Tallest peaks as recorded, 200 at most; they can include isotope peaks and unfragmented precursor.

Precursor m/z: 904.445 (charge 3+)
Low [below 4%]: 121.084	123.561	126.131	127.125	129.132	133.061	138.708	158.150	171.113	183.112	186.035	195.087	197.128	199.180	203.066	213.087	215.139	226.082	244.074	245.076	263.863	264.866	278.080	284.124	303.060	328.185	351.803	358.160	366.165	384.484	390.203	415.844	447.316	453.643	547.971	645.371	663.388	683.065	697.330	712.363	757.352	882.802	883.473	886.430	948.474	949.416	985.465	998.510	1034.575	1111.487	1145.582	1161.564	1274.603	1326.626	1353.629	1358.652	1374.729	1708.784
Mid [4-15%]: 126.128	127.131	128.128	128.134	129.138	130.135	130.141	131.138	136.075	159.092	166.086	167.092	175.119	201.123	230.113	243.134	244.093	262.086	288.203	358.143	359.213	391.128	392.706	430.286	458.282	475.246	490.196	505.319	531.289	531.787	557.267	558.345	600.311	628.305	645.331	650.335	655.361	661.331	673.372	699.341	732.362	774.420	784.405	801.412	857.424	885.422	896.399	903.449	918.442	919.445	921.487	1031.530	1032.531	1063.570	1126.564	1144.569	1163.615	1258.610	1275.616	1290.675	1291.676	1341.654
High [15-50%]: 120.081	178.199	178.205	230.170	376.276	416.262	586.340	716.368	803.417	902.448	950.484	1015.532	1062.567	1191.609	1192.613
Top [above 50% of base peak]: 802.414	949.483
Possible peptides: unassigned
Measured neutral mass: 2710.313 Da

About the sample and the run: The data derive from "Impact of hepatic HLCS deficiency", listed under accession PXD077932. The specimen is from Mus musculus. Recorded for this sample: run type: fraction series; material: liver; genotype: Hlcs floxed; time: 24 h fasted; tmt mix: eGFP-injected control and iCre-injected Hlcs liver knockout; fraction: 18. Enzymatic digestion was performed using trypsin. Instrument used: Orbitrap Fusion Lumos. Fragmentation used: HCD.